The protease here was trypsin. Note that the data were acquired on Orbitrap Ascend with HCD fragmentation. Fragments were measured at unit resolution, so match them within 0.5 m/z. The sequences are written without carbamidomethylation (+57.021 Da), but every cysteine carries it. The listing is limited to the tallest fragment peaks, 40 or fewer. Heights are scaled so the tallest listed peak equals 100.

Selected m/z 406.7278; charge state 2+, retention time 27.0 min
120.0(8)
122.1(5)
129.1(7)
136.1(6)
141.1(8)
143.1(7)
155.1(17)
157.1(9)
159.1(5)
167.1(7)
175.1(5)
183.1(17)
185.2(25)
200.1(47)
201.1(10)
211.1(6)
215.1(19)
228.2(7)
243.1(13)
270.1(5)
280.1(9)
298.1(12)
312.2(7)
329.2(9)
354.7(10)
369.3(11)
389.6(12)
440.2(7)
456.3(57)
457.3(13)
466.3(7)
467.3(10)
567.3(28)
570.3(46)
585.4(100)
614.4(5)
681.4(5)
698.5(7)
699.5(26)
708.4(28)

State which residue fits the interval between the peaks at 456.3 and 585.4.
Observed 129.1, residue mass 129.0, matched to glutamate (E).

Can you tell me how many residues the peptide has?
Residue count: 7.

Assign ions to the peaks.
{"y1 +R(+10)": 185.2, "y2 +L": 298.1, "y3 +A": 369.3, "y4 +S": 456.3, "y5 +E": 585.4, "y6 +L": 698.5, "b2 +NL": 228.2, "y1-H2O": 167.1, "y5-H2O": 567.3, "y6-NH3": 681.4, "b2-NH3": 211.1, "a2": 200.1, "a3": 329.2, "y4 isotope": 457.3}

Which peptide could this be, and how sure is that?
NLESALR(+10)
ID confidence: near certain